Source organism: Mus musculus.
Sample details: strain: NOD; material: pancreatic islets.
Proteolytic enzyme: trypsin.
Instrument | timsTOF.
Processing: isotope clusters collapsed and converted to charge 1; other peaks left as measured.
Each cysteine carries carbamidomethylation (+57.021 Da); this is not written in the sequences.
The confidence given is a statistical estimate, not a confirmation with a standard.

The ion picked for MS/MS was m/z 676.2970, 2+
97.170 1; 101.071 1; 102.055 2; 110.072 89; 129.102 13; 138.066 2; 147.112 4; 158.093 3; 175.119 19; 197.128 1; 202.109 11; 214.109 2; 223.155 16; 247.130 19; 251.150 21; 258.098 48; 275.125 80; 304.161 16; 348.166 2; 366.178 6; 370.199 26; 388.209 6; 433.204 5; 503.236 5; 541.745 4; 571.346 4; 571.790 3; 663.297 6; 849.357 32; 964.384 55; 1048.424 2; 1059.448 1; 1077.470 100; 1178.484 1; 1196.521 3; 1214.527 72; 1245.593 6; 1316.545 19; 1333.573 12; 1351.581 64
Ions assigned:
ion	m/z
y1 +R	175.119
y2 +E	304.161
y3 +E	433.204
y5 +TE	663.297
y7 +GE	849.357
y8 +D	964.384
y9 +L	1077.470
y10 +H	1214.527
b2 +HH	275.125
b3 +L	388.209
b4 +D	503.236
b9	1048.424
y1-NH3	158.093
y10-H2O	1196.521
b3-H2O	370.199
a2	247.130
precursor	1351.581
internal HL-CO	223.155
internal HL	251.150
internal HLD	366.178
Imm-E	102.055
Imm-H	110.072
Candidate: HHLDGETEEER
Confidence: almost certain, 99%
Not ruled out: none
Modifications: none; Chemical formula: C54H82N18O23; Monoisotopic mass: 1350.5800 Da; Share of listed intensity explained: 83%; Cleavages seen: 8 of 10